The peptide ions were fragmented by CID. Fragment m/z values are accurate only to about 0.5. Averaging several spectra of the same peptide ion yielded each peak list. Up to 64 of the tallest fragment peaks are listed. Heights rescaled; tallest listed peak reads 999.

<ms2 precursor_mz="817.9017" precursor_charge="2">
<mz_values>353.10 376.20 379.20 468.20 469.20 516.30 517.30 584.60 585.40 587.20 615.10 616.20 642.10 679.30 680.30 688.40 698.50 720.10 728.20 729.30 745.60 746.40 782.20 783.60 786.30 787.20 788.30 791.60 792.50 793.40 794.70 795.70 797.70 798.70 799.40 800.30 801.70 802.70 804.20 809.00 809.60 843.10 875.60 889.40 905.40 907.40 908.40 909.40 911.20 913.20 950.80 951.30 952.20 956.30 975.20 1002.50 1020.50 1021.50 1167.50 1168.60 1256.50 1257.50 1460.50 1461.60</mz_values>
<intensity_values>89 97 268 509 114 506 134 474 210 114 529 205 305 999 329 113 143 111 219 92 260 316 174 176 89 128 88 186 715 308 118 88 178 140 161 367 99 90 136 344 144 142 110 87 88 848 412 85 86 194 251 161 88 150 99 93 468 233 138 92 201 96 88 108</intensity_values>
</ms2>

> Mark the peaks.
379.20 is y3 +GFR; 516.30 is y4 +H; 679.30 is y5 +Y; 792.50 is y6 +I; 907.40 is y7 +D; 1020.50 is y8 +L; 1167.50 is y9 +F; 584.60 is y9++; 642.10 is y10++ +D; 698.50 is y11++ +I; 353.10 is b3 +Q(pyro)QI; 468.20 is b4 +D; 615.10 is b5 +F; 728.20 is b6 +L; 956.30 is b8 +DI; 1256.50 is b10 +YH; 889.40 is y7-H2O; 1002.50 is y8-H2O; 587.20 is a5; 809.00 is p-H2O++; 469.20 is b4 iso1; 517.30 is y4 iso1; 616.20 is b5 iso1; 680.30 is y5 iso1; 729.30 is b6 iso1; 793.40 is y6 iso1; 908.40 is y7 iso1; 1021.50 is y8 iso1; 1168.60 is y9 iso1; 1257.50 is b10 iso1

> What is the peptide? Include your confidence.
1) Q(pyro)QIDFLDIYHGFR | 99%

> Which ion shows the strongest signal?
It is y5 at m/z 679.30: the last 5 residues (YHGFR), charge 1+.

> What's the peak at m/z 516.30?
You are looking at y4 at m/z 516.30, which corresponds to the last 4 residues (HGFR), charge 1+.

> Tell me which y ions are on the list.
y3, y4, y5, y6, y7, y8, y9, y10 and y11.